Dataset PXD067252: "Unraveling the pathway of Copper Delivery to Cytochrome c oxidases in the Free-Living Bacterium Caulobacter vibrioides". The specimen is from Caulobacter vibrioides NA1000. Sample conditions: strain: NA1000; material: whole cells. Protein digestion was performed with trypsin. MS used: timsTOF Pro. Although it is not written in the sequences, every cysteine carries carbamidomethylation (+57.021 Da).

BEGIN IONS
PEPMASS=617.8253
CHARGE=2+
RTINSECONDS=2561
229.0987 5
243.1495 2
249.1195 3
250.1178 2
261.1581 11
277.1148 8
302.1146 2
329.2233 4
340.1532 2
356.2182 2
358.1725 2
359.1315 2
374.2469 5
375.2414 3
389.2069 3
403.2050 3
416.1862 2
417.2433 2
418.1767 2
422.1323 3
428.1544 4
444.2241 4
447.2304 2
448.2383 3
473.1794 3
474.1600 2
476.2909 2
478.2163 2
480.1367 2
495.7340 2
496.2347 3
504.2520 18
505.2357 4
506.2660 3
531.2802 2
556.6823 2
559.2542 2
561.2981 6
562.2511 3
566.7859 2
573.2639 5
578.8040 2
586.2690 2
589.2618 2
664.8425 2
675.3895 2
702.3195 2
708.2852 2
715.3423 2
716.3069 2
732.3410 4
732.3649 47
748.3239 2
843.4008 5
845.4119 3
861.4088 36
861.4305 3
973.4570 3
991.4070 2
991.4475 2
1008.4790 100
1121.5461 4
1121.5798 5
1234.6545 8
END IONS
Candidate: LIFELDGWNK, 0.99
Elemental formula: C59H87N13O16
Monoisotopic mass: 1233.6394 Da
Share of listed intensity explained: 64%
Backbone bonds with an ion: 7 of 9
From protein: Probable glycine dehydrogenase (decarboxylating) subunit 2 (gcvPB, Q9A354)
Peak annotations:
261.1581 → y(2)
447.2304 → y(3)
504.2520 → y(4)
732.3649 → y(6)
861.4088 → y(7)
1008.4790 → y(8)
1121.5461 → y(9)
374.2469 → b(3)
715.3423 → y(6)-17
358.1725 → y(6)-17^2
843.4008 → y(7)-18
991.4475 → y(8)-17
495.7340 → y(8)-18^2
496.2347 → y(8)-17^2
359.1315 → internal DGW
473.1794 → internal DGWN